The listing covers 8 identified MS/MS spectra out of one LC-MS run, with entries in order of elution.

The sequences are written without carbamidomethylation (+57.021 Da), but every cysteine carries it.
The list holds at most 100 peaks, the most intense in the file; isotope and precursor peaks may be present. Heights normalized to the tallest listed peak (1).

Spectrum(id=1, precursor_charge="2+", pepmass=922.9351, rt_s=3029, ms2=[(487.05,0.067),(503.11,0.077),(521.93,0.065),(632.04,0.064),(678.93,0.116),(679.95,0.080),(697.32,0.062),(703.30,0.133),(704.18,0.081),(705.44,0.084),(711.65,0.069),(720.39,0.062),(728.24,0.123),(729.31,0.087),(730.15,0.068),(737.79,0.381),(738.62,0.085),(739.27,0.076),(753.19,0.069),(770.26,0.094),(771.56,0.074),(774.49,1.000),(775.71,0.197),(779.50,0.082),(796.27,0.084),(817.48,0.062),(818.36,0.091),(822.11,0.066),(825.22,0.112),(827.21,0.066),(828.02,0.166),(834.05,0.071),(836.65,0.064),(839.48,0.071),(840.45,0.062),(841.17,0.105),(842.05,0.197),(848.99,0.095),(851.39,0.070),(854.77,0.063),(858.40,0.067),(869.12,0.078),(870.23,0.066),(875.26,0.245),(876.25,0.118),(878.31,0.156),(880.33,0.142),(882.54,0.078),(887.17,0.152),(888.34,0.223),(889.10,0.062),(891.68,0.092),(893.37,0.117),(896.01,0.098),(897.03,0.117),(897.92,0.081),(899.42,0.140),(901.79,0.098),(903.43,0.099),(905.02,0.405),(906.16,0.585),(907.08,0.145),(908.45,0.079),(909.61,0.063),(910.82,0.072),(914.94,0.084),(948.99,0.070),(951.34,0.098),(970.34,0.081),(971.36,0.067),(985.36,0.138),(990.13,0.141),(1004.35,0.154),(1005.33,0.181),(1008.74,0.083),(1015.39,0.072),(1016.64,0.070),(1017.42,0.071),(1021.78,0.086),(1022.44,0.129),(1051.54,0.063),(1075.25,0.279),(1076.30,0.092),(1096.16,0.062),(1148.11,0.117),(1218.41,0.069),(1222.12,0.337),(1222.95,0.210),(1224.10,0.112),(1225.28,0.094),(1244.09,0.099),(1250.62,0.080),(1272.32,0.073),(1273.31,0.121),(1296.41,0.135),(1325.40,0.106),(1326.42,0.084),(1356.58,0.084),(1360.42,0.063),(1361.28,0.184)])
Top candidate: TGNVIADVAEGDAEDVNR (good, 90%)
Error: +0.5 ppm | Explained intensity: 17%
Peak annotations: 737.79 (y14(2+)); 1075.25 (y10); 875.26 (y8); 1004.35 (y9); 703.30 (y6); 876.25 (y8+i); 841.17 (b9); 770.26 (b8); 1076.30 (y10+i); 818.36 (y7); 970.34 (b10); 503.11 (y4); 753.19 (b8-NH3); 858.40 (y8-NH3); 632.04 (y5); 1360.42 (y13)

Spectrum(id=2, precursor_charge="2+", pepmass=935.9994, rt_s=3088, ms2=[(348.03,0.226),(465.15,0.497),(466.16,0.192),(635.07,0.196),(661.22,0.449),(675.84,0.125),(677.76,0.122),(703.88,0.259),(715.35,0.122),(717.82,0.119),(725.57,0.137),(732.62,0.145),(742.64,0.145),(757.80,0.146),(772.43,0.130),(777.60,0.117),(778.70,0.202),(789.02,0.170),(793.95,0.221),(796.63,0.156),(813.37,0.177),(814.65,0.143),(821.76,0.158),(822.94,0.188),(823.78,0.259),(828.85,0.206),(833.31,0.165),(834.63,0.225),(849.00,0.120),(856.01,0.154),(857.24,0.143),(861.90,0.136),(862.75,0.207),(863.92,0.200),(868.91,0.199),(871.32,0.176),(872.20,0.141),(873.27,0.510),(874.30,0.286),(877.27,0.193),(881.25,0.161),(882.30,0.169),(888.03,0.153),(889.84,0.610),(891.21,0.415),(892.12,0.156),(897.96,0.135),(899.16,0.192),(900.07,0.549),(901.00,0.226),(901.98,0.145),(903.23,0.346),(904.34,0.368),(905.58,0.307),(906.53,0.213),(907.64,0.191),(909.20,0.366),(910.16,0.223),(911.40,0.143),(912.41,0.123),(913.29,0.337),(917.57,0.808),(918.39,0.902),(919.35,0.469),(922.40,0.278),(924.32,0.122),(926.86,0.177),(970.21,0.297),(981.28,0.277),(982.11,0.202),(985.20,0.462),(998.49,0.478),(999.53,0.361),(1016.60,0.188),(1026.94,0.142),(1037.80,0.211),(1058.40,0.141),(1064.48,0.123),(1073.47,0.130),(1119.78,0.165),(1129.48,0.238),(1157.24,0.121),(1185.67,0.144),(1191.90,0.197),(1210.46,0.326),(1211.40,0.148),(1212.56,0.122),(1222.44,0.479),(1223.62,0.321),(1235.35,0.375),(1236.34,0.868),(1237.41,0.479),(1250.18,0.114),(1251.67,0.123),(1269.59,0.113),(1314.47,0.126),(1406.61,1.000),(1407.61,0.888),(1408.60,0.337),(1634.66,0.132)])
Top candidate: HVEVPVPDPQADEVLVK (good, 90%)
Error: +0.3 ppm | Explained intensity: 23%
Peak annotations: 1406.61 (y13); 1407.61 (y13+i); 873.27 (b8); 465.15 (b4); 998.49 (y9); 661.22 (b6); 999.53 (y9+i); 1210.46 (y11); 874.30 (b8+i); 703.88 (y13(2+)); 348.03 (b3-H2O); 466.16 (b4+i); 926.86 (parent-H2O(2+)); 1211.40 (y11+i); 1634.66 (y15)

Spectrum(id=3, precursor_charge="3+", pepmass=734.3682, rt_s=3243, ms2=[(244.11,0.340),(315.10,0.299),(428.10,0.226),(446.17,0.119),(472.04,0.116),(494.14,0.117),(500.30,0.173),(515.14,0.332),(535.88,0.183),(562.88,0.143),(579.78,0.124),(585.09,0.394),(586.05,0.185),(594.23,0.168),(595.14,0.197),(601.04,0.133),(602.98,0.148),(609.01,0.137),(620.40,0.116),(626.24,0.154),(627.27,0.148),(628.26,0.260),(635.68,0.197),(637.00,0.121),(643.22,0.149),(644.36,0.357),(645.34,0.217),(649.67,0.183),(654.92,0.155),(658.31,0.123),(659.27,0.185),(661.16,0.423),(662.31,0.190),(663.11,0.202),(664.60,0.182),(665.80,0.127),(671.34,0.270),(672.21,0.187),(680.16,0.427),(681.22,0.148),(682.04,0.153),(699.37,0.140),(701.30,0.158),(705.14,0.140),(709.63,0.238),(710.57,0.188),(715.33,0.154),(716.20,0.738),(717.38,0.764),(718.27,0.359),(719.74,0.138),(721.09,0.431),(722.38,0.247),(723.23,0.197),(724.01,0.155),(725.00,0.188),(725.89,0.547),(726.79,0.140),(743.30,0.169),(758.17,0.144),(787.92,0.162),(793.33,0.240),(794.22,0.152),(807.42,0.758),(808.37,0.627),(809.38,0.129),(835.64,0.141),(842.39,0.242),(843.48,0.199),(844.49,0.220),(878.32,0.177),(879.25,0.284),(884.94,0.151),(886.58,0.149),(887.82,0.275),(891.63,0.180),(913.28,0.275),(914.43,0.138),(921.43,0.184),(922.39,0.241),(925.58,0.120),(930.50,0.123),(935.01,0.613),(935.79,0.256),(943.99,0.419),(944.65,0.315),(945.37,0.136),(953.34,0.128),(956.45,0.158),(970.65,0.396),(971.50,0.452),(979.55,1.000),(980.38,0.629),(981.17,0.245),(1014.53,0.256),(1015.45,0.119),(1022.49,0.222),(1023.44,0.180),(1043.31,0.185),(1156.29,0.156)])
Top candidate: SHGPYVCGETVTAVDLSLAPK (firm, 99%)
Error: -0.3 ppm | Explained intensity: 22%
Peak annotations: 979.55 (b19(2+)); 935.01 (b18-H2O(2+)); 680.16 (b13(2+)); 943.99 (b18(2+)); 244.11 (y2); 515.14 (y5); 315.10 (y3); 913.28 (y9); 628.26 (y6); 1014.53 (y10); 842.39 (y8); 428.10 (y4); 743.30 (y7); 594.23 (b11(2+)); 914.43 (y9+i); 1015.45 (y10+i); 494.14 (b9(2+))

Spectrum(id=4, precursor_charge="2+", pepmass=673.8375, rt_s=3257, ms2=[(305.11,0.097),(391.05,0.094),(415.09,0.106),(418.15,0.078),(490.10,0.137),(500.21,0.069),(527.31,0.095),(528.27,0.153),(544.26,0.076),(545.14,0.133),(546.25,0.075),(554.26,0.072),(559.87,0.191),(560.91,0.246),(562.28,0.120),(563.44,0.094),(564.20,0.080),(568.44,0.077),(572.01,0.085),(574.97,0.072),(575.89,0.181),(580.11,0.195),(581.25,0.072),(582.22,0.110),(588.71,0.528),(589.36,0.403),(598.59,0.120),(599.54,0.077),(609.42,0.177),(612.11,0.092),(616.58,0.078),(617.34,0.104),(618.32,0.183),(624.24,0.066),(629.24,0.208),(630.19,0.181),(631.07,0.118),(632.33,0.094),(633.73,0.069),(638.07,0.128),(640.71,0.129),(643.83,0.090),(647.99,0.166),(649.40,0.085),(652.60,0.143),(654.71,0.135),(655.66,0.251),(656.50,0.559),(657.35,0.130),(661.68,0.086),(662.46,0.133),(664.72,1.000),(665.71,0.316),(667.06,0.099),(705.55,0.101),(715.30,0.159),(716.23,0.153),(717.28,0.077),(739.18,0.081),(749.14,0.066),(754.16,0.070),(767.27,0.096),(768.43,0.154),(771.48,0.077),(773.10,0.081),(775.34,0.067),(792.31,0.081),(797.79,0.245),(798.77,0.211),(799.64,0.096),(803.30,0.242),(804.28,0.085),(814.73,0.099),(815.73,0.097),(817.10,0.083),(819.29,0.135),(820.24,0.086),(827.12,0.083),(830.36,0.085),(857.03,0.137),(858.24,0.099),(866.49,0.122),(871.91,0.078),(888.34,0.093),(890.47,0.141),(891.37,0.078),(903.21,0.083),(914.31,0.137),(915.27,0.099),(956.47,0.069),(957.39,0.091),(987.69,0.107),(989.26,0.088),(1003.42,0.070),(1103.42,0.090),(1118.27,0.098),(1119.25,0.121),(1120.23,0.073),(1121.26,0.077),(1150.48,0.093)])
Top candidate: DIDLATEVVEDK (firm, 99%)
Error: -0.6 ppm | Explained intensity: 20%
Peak annotations: 664.72 (parent-H2O(2+)); 589.36 (y5); 629.24 (b6); 528.27 (b5); 890.47 (y8); 490.10 (y4); 819.29 (y7); 391.05 (y3); 820.24 (y7+i); 616.58 (y11(2+)); 891.37 (y8+i); 1003.42 (y9); 500.21 (a5); 956.47 (b9)

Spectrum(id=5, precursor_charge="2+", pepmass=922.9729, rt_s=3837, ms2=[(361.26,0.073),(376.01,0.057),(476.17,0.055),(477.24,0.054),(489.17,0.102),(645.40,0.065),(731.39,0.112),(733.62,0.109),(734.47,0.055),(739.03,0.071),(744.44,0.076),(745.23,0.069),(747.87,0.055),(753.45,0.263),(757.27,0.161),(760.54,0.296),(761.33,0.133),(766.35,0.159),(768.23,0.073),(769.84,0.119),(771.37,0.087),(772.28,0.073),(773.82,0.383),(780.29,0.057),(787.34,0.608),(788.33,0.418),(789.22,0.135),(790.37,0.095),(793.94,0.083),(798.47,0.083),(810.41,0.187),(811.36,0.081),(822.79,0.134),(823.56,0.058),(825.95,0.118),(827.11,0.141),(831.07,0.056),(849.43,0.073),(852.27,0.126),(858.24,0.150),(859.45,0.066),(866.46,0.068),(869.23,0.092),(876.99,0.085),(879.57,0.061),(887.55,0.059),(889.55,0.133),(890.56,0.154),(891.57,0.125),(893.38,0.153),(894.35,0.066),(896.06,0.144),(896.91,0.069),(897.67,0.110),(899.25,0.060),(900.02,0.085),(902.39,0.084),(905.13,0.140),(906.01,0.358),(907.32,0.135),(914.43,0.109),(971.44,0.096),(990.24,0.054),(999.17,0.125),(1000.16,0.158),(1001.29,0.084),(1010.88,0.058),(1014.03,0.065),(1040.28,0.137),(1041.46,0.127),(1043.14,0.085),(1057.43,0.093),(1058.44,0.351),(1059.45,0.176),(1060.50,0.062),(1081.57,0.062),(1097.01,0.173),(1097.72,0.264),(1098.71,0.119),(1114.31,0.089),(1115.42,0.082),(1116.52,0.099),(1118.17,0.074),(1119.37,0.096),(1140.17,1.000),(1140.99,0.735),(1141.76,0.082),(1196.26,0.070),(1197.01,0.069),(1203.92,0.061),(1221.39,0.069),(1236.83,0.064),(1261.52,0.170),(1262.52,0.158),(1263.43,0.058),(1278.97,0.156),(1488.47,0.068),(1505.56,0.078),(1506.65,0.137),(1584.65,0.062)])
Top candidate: GLDQGIFGGGGVPAMQVGGK (good, 90%)
Error: +3.3 ppm | Explained intensity: 15%
Peak annotations: 787.34 (y8); 1058.44 (b12); 1059.45 (b12+i); 1261.52 (y14); 1262.52 (y14+i); 731.39 (b7); 1057.43 (y12); 771.37 (b8-NH3); 902.39 (b10); 1584.65 (b17); 780.29 (y17(2+))

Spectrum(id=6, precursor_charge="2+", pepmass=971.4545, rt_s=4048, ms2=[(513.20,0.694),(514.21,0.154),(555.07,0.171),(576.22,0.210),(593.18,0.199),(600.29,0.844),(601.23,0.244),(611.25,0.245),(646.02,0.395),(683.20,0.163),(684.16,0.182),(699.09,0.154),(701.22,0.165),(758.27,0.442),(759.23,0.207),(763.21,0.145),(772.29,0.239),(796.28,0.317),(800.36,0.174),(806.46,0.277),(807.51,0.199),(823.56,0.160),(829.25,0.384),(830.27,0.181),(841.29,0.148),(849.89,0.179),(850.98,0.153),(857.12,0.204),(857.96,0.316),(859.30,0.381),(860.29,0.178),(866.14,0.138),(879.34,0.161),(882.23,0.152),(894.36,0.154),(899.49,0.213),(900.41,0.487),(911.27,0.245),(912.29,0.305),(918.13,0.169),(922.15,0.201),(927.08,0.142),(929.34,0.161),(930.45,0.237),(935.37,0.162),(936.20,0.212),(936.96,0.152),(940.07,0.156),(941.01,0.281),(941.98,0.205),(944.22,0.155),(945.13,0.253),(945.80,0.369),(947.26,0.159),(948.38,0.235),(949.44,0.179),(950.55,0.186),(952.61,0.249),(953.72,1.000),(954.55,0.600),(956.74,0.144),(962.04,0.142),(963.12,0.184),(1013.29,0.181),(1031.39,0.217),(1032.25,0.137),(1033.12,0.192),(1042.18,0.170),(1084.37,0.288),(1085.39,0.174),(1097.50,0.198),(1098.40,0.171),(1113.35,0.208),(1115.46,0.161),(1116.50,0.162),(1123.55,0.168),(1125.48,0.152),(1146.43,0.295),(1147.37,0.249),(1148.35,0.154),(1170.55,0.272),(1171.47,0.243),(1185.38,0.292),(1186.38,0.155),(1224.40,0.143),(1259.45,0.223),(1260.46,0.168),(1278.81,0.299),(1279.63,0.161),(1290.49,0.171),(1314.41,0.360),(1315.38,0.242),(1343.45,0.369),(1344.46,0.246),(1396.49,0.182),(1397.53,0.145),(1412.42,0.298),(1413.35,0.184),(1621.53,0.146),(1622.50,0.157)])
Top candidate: VEWMHIDMAGPVWNEK (firm, 99%)
Error: +1.6 ppm | Explained intensity: 17%
Peak annotations: 900.41 (y8); 829.25 (y7); 796.28 (b6); 1146.43 (y10); 1147.37 (y10+i); 911.27 (b7); 772.29 (y6); 1259.45 (y11); 1031.39 (y9); 576.22 (y4); 1113.35 (b9); 1396.49 (y12); 830.27 (y7+i); 1260.46 (y11+i); 683.20 (b5); 1397.53 (y12+i); 1032.25 (y9+i)

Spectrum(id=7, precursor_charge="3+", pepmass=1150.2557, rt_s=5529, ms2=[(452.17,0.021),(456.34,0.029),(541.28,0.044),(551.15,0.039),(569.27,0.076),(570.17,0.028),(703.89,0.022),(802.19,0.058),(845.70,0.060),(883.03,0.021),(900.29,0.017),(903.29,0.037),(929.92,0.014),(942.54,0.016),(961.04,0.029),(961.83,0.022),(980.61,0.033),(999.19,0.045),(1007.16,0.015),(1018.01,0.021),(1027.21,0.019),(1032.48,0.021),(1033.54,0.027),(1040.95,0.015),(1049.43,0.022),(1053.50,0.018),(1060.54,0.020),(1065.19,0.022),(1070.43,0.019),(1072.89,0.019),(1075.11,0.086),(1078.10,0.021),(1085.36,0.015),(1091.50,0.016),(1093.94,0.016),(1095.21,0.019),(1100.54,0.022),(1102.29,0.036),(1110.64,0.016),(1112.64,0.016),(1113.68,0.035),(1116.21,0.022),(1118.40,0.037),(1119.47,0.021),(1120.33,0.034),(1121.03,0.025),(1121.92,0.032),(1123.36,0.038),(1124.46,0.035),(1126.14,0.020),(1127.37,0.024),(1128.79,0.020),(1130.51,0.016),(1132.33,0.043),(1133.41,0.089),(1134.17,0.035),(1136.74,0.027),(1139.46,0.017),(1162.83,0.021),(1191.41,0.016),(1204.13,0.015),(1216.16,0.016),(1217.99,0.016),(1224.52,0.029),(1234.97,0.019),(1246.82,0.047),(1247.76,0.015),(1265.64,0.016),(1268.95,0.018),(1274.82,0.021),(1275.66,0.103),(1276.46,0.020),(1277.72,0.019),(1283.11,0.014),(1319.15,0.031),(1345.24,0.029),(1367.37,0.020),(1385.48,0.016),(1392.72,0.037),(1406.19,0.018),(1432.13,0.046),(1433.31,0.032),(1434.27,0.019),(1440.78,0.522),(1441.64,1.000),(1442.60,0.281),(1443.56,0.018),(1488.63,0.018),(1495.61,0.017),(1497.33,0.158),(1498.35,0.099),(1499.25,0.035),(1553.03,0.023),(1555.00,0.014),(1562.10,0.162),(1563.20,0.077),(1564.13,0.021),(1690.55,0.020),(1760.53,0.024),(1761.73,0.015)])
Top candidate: GLGVELPFSGGGLTEMVDSPVAQNLYVSSIFHK (good, 90%)
Error: +2.0 ppm | Explained intensity: 25%
Peak annotations: 1440.78 (y27(2+)); 1562.10 (y29(2+)); 1497.33 (y28(2+)); 1133.41 (y20(2+)); 569.27 (b6); 1246.82 (y23(2+)); 980.61 (y8); 456.34 (b5); 570.17 (b6+i); 703.89 (y12(2+)); 1018.01 (y18(2+))

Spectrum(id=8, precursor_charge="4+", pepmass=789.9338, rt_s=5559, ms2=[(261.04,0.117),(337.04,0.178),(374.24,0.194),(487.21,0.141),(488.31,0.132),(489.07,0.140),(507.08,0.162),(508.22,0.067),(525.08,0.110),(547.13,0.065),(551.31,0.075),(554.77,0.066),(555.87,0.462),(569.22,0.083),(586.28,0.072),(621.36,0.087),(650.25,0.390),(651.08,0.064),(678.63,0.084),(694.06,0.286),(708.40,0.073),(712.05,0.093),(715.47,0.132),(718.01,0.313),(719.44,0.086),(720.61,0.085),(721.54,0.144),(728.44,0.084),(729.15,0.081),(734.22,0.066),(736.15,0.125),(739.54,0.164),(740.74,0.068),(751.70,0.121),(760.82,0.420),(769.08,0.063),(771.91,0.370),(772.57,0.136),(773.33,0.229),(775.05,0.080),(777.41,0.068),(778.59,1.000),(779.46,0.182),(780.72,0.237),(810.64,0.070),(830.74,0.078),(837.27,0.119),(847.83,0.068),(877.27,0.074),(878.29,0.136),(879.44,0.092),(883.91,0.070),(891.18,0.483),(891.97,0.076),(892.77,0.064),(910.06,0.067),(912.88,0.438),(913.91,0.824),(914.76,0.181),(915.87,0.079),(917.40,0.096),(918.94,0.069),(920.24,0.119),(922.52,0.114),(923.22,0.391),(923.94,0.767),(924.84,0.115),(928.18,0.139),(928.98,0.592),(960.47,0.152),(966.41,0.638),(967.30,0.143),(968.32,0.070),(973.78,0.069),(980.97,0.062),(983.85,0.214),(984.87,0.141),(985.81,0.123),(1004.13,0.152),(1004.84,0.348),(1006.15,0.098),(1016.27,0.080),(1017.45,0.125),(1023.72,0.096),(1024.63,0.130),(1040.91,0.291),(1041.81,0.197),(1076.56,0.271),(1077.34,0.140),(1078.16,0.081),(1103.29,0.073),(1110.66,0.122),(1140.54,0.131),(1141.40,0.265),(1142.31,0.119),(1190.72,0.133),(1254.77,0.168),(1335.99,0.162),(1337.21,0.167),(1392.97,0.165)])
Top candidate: KKFETLSYLPELSETSLLAEVQYLLNK (firm, 99%)
Error: +1.7 ppm | Explained intensity: 35%
Peak annotations: 778.59 (y6); 966.41 (b25(3+)); 928.98 (b24(3+)); 891.18 (b23(3+)); 555.87 (b9(2+)); 760.82 (b20(3+)); 650.25 (y5); 718.01 (b19(3+)); 1040.91 (b18(2+)); 1076.56 (b19(2+)); 374.24 (y3); 779.46 (y6+i); 1335.99 (b23(2+)); 487.21 (y4); 1190.72 (y10); 1140.54 (b20(2+)); 1110.66 (b9); 261.04 (y2); 883.91 (b15(2+)); 651.08 (y5+i); 769.08 (b13(2+))

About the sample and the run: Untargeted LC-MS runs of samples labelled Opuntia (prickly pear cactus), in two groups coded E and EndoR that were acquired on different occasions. The protease here was trypsin. Fragmentation | CID. Fragment masses are of low resolution, good to about 0.5 m/z.